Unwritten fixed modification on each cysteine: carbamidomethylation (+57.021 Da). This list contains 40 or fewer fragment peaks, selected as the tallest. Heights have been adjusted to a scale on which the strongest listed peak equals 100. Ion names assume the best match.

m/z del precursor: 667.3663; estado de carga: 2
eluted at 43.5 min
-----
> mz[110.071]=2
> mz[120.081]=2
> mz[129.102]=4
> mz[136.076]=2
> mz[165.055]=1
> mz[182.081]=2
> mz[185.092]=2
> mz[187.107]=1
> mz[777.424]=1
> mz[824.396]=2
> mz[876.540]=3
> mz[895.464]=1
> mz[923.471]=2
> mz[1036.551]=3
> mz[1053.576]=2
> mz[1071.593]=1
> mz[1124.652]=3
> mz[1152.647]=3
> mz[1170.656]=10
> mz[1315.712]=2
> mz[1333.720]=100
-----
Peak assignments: p at 1333.720 | y7 at 876.540 | a11 at 1124.652 | b10-NH3 at 1036.551 | b11 at 1152.647 | Imm-Y at 136.076 | y1 at 182.081 | b2 at 185.092 | b9-NH3 at 923.471 | b10 at 1053.576 | b8-NH3 at 824.396
Proposed sequence: (+42.01)-AASGEARRVLVY (probable, 90%)
PTMs: acetylation on the N-terminus | Elemental formula: C58H96N18O18 | Calculated mass: 1332.7150 Da | Error: +2.3 ppm | Cleavages seen: 4 of 11 | Protein's organism: Mus musculus

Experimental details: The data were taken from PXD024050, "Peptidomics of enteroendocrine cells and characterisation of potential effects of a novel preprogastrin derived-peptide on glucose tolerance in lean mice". Species sampled: Mus musculus. Protease digestion: not performed. MS/MS acquired on Q Exactive.